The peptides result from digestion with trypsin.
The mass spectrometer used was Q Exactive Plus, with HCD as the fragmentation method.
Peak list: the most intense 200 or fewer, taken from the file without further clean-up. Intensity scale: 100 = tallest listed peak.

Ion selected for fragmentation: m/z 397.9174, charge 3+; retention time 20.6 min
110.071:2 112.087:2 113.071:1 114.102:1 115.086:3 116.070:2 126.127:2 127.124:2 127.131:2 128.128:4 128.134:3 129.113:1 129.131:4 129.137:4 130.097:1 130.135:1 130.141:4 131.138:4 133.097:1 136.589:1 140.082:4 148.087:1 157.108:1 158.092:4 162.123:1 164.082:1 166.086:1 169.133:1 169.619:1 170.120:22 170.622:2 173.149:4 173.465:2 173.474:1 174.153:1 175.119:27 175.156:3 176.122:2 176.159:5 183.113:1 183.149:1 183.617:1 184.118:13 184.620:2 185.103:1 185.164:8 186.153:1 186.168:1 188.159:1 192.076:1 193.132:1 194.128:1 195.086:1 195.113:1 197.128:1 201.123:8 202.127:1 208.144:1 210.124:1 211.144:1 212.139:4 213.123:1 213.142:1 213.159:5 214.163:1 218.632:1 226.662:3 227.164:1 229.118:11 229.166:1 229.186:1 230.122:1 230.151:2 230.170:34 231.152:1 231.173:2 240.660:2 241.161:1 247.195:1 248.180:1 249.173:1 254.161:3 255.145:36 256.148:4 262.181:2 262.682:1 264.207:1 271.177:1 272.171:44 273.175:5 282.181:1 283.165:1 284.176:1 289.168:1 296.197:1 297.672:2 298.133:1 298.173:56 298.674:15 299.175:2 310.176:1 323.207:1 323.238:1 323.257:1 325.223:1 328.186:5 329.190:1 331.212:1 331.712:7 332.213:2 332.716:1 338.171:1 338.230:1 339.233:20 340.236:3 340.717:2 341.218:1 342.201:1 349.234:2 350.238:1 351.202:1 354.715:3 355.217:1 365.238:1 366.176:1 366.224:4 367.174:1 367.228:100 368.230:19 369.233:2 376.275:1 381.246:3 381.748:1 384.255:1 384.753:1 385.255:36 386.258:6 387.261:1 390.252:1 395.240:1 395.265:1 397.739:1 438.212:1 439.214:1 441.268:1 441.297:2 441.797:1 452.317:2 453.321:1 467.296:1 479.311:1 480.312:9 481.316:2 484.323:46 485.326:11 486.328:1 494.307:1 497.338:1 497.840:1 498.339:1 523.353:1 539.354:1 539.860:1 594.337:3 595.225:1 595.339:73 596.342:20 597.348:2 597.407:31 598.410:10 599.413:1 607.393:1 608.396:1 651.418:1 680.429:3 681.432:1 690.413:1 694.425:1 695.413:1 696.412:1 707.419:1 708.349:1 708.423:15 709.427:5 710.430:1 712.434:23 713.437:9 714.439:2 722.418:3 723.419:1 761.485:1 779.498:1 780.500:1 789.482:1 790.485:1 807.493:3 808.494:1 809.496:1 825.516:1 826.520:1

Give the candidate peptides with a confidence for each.
[TMT6plex]-HIDLVIPR
Match probability: 99%

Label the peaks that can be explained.
175.119: y1; 272.171: y2; 136.589: y2^2+; 385.255: y3; 193.132: y3^2+; 484.323: y4; 597.407: y5; 712.434: y6; 825.516: y7; 367.228: b1; 184.118: b1^2+; 480.312: b2; 240.660: b2^2+; 595.339: b3; 298.173: b3^2+; 708.423: b4; 354.715: b4^2+; 807.493: b5; 157.108: y1-18; 158.092: y1-17; 254.161: y2-18; 255.145: y2-17; 467.296: y4-17; 694.425: y6-18; 695.413: y6-17; 289.168: b3-18^2+; 690.413: b4-18; 789.482: b5-18; 395.240: b5-18^2+; 339.233: a1; 452.317: a2; 680.429: a4; 779.498: a5; 183.149: int(IP-28); 185.164: int(LV-28); 201.123: int(ID-28); 211.144: int(IP); 213.159: int(LV); 229.118: int(ID); 328.186: int(DLV); 342.201: int(IDL); 441.268: int(IDLV); 110.071: imm. H; 112.087: imm. R-17; 129.113: imm. R; 230.170: whole tag; 126.127: tag reporter; 127.124: tag reporter; 127.131: tag reporter; 128.128: tag reporter; 128.134: tag reporter; 129.131: tag reporter; 129.137: tag reporter; 130.135: tag reporter; 130.141: tag reporter; 131.138: tag reporter; 176.122: y1 M+1; 184.620: b1^2+ M+1; 186.168: int(LV-28) M+1; 202.127: int(ID-28) M+1; 214.163: int(LV) M+1; 230.122: int(ID) M+1; 231.173: whole tag M+1; 241.161: b2^2+ M+1; 256.148: y2-17 M+1; 273.175: y2 M+1; 298.674: b3^2+ M+1; 299.175: b3^2+ M+2; 329.190: int(DLV) M+1; 340.236: a1 M+1; 355.217: b4^2+ M+1; 368.230: b1 M+1; 369.233: b1 M+2; 386.258: y3 M+1; 387.261: y3 M+2; 453.321: a2 M+1; 481.316: b2 M+1; 485.326: y4 M+1; 486.328: y4 M+2; 596.342: b3 M+1; 597.348: b3 M+2; 598.410: y5 M+1; 599.413: y5 M+2; 681.432: a4 M+1; 696.412: y6-17 M+1; 709.427: b4 M+1; 710.430: b4 M+2; 713.437: y6 M+1; 714.439: y6 M+2; 780.500: a5 M+1; 790.485: b5-18 M+1; 808.494: b5 M+1; 809.496: b5 M+2; 826.520: y7 M+1

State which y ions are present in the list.
y1, y2, y3, y4, y5, y6 and y7.

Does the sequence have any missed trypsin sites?
Missed cleavages: none.